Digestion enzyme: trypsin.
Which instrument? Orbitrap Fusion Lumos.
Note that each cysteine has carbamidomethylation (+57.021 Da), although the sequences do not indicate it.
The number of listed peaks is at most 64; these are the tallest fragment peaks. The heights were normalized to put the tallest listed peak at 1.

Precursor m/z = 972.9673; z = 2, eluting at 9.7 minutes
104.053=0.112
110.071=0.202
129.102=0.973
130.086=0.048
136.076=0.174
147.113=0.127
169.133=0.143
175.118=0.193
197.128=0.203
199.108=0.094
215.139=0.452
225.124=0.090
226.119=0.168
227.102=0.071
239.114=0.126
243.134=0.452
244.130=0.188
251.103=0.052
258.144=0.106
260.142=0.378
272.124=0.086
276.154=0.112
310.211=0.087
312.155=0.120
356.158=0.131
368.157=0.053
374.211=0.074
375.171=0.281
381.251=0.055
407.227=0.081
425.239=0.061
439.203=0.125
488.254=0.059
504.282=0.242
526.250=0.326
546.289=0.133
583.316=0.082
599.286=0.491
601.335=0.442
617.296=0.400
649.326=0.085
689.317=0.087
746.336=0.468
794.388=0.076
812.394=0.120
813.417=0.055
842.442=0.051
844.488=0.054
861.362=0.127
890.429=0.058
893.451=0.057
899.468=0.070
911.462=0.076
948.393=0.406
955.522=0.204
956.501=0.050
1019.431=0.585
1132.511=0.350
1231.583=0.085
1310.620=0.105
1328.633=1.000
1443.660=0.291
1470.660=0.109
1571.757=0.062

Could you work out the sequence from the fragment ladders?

A precursor at m/z 972.9673 with charge 2+ means a neutral mass of 1943.920 Da.

From the C-terminus, the y series, with water plus one proton (19.018) as its origin:
y1 147.113: +128.095 = K
y2 276.154: +129.041 = E
y4 526.250: +250.096 = a gap that may be S + Y (this step gives no order)
y5 689.317: +163.067 = Y
y6 746.336: +57.019 = G
y7 861.362: +115.026 = D
y8 948.393: +87.031 = S
y9 1019.431: +71.038 = A
y10 1132.511: +113.080 = L/I
y11 1231.583: +99.072 = V
y12 1328.633: +97.050 = P
y13 1443.660: +115.027 = D
y14 1571.757: +128.097 = K
What remains between the final y ion and the whole peptide (MH+)? 373.17 = residues not identified by this step

In the b series, reading runs from the N-terminus and begins at a proton (1.007):
b2 243.134: +242.127 = a gap that may be E + L/I, or K + N (this step gives no order)
b 617.296: +374.162 = residues not identified by this step
b 813.417: +196.121 = a gap that may be P + V (this step gives no order)

Given the precursor mass, the b ion at 243.134 and the y ion at 1571.757 break bonds that are 131.04 apart: M

Reading, N- to C-terminus: [242.127]MKDPVLASDGY[250.096]EK (unresolved stretches are given as masses). Read L as L or I.

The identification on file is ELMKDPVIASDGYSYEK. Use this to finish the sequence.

242.127: EL, 242.127 by calculation
250.096: SY, 250.095 by calculation
Peptide mass: 1943.919 Da (calculated).

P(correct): 99%
Ions assigned:
immonium M: 104.05
y1-H2O: 129.10
y1-NH3: 130.09
immonium Y: 136.08
y1: 147.11
int. PV-CO: 169.13
int. PV: 197.13
a2: 215.14
b2-H2O: 225.12
b2: 243.13
int. KD: 244.13
int. YS: 251.10
y2-H2O: 258.14
int. MK: 260.14
y2: 276.15
int. PVI: 310.21
int. DPV: 312.16
int. MKD: 375.17
int. PVIA: 381.25
int. DPVI: 425.24
int. LMKD: 488.25
y4: 526.25
b5-H2O: 599.29
b5: 617.30
y5: 689.32
y6: 746.34
b7: 813.42
y7: 861.36
y8: 948.39
y9: 1019.43
y10: 1132.51
y11: 1231.58
y12-H2O: 1310.62
y12: 1328.63
y13: 1443.66
y14: 1571.76